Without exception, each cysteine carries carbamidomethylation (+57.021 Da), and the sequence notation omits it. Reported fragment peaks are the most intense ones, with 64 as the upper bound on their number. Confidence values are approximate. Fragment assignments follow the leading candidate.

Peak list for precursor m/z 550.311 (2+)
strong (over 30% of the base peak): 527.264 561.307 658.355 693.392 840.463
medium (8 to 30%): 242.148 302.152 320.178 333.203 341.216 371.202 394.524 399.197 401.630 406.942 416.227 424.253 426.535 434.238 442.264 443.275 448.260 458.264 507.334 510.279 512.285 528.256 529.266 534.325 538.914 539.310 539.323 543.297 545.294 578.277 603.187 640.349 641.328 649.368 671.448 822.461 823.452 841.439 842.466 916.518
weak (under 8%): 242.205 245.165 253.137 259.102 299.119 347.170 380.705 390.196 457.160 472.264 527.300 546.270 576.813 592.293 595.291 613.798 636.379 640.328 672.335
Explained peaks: 658.36 -> y6; 693.39 -> b7; 840.46 -> b8; 561.31 -> y5; 527.26 -> internal PPGFQ; 442.26 -> b4; 539.32 -> b5; 641.33 -> y6-17; 424.25 -> b4-18; 242.15 -> b2; 302.15 -> internal PGF; 841.44 -> y8-17; 341.22 -> b3; 822.46 -> b8-18; 636.38 -> b6; 390.20 -> y3-17
Match: IQVTPPGFQL
Confidence in the match: 99%
Molecular formula: C52H82N12O14; Theoretical neutral mass: 1098.6073 Da; Share of listed intensity explained: 51%; Stretches of unproven order: I1-Q2, Q9-L10

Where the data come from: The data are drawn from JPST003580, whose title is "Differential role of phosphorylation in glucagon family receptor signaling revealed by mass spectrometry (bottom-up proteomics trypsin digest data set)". The sample was prepared from Homo sapiens. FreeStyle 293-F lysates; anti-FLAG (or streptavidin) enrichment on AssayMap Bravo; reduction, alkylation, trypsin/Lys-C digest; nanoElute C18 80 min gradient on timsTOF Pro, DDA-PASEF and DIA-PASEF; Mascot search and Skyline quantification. The sample: strain: FreeStyle 293-F; material: cells; treatment: glucagon (1-29); dose: 1 µM; time: 10 min. Digested with trypsin.